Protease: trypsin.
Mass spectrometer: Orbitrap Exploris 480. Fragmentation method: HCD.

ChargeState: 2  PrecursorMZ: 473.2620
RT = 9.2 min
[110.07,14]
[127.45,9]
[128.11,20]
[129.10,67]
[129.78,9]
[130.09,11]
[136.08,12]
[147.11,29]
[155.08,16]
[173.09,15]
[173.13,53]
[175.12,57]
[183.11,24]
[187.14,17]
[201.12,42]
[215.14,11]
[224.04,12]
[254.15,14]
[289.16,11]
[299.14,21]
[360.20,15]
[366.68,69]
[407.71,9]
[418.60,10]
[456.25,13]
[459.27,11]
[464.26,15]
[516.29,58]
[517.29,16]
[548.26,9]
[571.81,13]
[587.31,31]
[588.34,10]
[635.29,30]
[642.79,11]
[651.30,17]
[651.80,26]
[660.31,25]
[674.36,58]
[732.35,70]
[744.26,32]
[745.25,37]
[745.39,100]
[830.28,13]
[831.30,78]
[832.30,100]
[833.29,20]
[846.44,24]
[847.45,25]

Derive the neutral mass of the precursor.
The calculation (m/z − 1.00728) × 2 returns 944.509 Da.

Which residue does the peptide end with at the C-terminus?
Arginine, symbol R.

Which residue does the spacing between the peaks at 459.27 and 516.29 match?
Gap 57.02: glycine (G), residue mass 57.02.

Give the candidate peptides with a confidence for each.
VTASAGVAGGR (99%)

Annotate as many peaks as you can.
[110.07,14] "?"
[127.45,9] "?"
[128.11,20] "?"
[129.10,67] "?"
[129.78,9] "?"
[130.09,11] "?"
[136.08,12] "?"
[147.11,29] "?"
[155.08,16] "?"
[173.09,15] "?"
[173.13,53] "a2"
[175.12,57] "y1"
[183.11,24] "b2-H2O"
[187.14,17] "?"
[201.12,42] "b2"
[215.14,11] "?"
[224.04,12] "?"
[254.15,14] "b3-H2O"
[289.16,11] "y3"
[299.14,21] "?"
[360.20,15] "y4"
[366.68,69] "?"
[407.71,9] "?"
[418.60,10] "?"
[456.25,13] "?"
[459.27,11] "y5"
[464.26,15] "parent-H2O++"
[516.29,58] "y6"
[517.29,16] "?"
[548.26,9] "?"
[571.81,13] "?"
[587.31,31] "?"
[588.34,10] "?"
[635.29,30] "?"
[642.79,11] "?"
[651.30,17] "?"
[651.80,26] "?"
[660.31,25] "?"
[674.36,58] "y8"
[732.35,70] "?"
[744.26,32] "?"
[745.25,37] "?"
[745.39,100] "y9"
[830.28,13] "?"
[831.30,78] "?"
[832.30,100] "?"
[833.29,20] "?"
[846.44,24] "y10"
[847.45,25] "?"

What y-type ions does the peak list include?
y1, y3, y4, y5, y6, y8, y9 and y10.

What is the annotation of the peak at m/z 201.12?
The annotation at m/z 201.12 is b2, which stands for the first 2 residues (VT), charge 1+.